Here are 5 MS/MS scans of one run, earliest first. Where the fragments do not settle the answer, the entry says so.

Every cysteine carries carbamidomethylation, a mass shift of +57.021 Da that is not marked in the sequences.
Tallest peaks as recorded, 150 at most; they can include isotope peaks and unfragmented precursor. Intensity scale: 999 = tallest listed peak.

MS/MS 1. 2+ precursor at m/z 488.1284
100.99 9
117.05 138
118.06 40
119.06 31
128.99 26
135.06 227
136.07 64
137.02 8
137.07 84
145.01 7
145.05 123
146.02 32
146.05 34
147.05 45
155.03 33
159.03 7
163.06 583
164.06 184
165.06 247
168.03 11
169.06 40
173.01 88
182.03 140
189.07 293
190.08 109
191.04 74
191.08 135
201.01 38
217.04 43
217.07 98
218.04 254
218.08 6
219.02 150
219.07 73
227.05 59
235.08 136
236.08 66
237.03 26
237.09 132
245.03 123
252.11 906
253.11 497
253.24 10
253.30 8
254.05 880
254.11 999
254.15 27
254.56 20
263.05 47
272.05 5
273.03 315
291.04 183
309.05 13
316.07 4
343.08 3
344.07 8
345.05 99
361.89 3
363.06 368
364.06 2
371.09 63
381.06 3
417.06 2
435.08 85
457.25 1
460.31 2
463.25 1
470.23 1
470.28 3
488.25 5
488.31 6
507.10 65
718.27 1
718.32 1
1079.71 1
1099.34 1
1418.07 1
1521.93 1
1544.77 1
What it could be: unassigned

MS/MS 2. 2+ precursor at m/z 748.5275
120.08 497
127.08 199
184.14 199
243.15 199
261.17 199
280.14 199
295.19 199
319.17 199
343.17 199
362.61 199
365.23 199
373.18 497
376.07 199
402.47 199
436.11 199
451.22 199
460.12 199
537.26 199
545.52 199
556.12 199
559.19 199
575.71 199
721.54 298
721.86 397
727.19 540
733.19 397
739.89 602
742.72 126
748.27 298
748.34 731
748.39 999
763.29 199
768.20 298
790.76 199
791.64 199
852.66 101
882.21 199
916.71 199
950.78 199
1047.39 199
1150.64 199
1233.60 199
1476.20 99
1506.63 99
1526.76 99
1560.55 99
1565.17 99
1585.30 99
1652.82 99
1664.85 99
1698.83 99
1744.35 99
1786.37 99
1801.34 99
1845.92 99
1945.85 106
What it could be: no confident match

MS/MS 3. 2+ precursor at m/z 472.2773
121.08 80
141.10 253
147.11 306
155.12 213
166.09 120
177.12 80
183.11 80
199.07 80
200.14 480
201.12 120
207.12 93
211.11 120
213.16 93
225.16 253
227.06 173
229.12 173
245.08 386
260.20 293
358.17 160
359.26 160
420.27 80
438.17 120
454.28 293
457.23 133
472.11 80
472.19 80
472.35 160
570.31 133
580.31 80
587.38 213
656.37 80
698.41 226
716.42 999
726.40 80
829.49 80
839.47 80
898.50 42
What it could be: {"NIEDIVLK": 0.95}
Elemental formula: C42H74N10O14; Mass error: +1.5 ppm; Bonds covered: 6 of 7
Peak labels: y1 (147.11), a2 (200.14), b2-NH3 (211.11), internal-IV (213.16), y2 (260.20), y3 (359.26), y5 (587.38), y6-H2O (698.41), y6 (716.42), y7 (829.49)

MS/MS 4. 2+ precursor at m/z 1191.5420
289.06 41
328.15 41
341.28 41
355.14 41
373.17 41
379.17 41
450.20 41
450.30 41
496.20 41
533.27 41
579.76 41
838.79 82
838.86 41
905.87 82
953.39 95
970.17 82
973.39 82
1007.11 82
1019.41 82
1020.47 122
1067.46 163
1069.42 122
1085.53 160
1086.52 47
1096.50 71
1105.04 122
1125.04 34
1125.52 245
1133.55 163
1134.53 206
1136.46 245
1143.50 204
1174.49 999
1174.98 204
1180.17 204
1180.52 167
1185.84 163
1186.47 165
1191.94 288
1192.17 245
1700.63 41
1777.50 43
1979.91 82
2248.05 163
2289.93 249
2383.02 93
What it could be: unidentified

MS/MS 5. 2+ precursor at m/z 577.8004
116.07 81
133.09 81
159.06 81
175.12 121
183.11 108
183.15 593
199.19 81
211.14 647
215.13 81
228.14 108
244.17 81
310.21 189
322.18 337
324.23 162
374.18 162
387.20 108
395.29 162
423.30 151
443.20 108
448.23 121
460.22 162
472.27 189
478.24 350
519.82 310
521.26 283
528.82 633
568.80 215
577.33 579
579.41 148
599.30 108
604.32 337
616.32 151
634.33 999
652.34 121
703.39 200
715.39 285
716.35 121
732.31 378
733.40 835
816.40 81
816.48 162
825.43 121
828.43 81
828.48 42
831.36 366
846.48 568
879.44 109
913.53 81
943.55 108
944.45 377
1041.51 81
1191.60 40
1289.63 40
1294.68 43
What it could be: {"LPLVGVSS[Phospho]FR": 0.60, "LPLVGVS[Phospho]SFR": 0.35}
Peak labels, assuming the first: y1 (175.12), a2 (183.15), b2 (211.14), internal-PLV (310.21), y2 (322.18), b3 (324.23), b4 (423.30), y9-H3PO4++ (472.27), y4-H3PO4 (478.24), y9++ (521.26), parent-H3PO4++ (528.82), parent-H2O++ (568.80), y6-H3PO4 (634.33), y6 (732.31), y7-H3PO4 (733.40), y7 (831.36), y8-H3PO4 (846.48), y9-H3PO4 (943.55), y8 (944.45), y9 (1041.51)

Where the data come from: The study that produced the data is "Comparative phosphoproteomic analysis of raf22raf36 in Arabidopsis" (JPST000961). Biological source: Arabidopsis thaliana. The proteins underwent trypsin digestion. What were the spectra measured on? TripleTOF 5600.